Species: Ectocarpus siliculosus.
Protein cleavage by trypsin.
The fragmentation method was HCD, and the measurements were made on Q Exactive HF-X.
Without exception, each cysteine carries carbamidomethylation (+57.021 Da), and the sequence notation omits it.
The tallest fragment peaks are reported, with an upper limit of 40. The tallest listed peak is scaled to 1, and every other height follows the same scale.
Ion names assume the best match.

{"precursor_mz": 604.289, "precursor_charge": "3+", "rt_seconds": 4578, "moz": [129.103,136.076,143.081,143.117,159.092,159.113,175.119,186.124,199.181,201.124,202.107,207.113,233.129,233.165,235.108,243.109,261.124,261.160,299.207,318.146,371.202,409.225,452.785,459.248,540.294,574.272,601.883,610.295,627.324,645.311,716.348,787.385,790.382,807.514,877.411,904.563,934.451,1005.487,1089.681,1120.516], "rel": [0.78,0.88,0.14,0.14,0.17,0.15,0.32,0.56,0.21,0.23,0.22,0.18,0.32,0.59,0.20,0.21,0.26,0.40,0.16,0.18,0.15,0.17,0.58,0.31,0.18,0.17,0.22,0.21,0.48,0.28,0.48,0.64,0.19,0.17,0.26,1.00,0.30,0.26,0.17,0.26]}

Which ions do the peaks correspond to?
175.119: y1 | 243.109: b3 | 459.248: y3 | 574.272: y4 | 645.311: y5 | 716.348: y6 | 787.385: y7 | 877.411: b9 | 934.451: y8 | 1005.487: y9 | 1120.516: y10

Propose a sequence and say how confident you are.
#1 GGQTSFLDAFAAADHFR (prob. 99%)
Likely co-fragmented peptide: VSMYNDEIFIIGKPPILLHSK (4+), giving 318.146: b3 | 371.202: y3 | 807.514: y7 | 904.563: y8 | 1089.681: y10